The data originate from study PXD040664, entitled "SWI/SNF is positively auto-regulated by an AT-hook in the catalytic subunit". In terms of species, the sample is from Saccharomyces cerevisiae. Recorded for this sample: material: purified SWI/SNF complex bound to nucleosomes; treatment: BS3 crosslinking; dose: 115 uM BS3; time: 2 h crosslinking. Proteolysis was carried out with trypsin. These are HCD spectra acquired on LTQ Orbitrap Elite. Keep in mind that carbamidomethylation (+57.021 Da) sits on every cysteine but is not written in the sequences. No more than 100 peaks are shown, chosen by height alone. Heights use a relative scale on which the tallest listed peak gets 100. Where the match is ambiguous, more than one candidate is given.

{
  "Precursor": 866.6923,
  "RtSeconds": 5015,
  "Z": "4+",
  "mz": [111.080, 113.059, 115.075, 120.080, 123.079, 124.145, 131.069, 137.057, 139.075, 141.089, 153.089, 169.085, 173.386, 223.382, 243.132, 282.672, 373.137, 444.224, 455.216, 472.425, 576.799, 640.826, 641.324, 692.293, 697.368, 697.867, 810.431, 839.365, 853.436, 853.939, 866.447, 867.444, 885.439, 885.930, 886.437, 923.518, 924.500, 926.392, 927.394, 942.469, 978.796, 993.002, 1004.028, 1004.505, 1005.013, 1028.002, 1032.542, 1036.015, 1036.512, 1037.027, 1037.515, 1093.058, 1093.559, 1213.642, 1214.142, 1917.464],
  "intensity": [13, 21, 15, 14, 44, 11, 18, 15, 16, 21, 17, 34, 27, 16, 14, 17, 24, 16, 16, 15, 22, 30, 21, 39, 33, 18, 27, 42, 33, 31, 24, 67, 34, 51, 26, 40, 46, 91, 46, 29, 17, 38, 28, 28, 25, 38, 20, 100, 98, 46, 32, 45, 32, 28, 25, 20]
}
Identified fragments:
- y6, 692.293
- y7, 839.365
- y8, 926.392
- y15^2, 885.439
- y18^2, 1036.015
- b4, 373.137
- b8, 810.431
- b9, 923.518
- b11^2, 576.799
- b12^2, 640.826
- b13^2, 697.368
- y15-CH4SO^2, 853.436
- F immonium, 120.080
- b12^2+i, 641.324
- b13^2+i, 697.867
- y15-CH4SO^2+i, 853.939
- y8+i, 927.394
- y18^2+i, 1036.512
Peptide call: GAEDPKVLINDQLSTISM[Oxidation]ILRNISFSDNNSR - 0.90
Modified residues: oxidation on M18
Calculated mass: 3462.7413 Da
Share of listed intensity explained: 42%
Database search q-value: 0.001
Source protein: SWI/SNF chromatin-remodeling complex subunit SWI1 (SWI1, P09547)
Location: 906-936
Species: Saccharomyces cerevisiae
Precursor neutral mass: 3462.740 Da
Order not fixed by the main ion series: G1-D4, P5-L8, N10-D11, S14-I16, S17-I23, S26-R31